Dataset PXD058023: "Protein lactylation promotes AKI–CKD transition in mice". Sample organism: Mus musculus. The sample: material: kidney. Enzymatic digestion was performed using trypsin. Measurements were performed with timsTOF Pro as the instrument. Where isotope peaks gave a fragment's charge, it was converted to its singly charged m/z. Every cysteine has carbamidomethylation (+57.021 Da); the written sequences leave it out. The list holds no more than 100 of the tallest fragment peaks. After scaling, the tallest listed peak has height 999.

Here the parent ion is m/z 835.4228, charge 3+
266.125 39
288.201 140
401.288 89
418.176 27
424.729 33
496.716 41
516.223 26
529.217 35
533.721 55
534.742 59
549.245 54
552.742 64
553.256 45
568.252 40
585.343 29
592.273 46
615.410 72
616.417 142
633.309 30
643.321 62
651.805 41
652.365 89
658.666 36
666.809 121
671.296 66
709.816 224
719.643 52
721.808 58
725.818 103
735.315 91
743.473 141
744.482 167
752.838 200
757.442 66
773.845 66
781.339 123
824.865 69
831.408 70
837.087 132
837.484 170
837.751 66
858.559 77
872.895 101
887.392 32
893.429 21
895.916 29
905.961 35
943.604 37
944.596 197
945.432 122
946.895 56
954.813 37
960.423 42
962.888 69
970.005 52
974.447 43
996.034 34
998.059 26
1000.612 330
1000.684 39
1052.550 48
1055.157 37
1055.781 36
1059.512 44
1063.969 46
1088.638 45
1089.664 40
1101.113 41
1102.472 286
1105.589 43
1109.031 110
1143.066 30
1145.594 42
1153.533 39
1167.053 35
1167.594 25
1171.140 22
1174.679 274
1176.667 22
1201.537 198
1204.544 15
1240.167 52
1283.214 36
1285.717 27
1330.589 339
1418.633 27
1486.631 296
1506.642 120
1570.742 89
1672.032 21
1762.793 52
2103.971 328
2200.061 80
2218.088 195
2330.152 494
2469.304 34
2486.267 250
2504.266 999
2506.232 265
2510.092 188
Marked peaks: y2 at 288.20; y3 at 401.29; y4 at 615.41; y5 at 743.47; y7 at 943.60; y8 at 1000.61; y10 at 1174.68; y11^2 at 652.37; b3 at 266.13; b5 at 516.22; b11 at 1102.47; b12 at 1201.54; b13 at 1330.59; b15^2 at 752.84; b16^2 at 781.34; b17^2 at 824.87; b19^2 at 945.43; b20 at 2103.97; b21^2 at 1109.03; b22 at 2330.15; y11-H2O at 1285.72; b12-H2O^2 at 592.27; b15-H2O at 1486.63; b21-NH3 at 2200.06; p at 2504.27
First choice: GHAYSVTGAEEVESSGSLQK[+86.0368]LIR, probability 0.90
Modified residues: hydroxyisobutyrylation on K20
Calculated monoisotopic mass: 2503.2554 Da
Error: -3.5 ppm
Intensity explained: 49%
Bonds covered: 13 of 22
Precursor neutral mass: 2503.247 Da
Order taken from the database: G1-A3, Y4-S5, V6-E11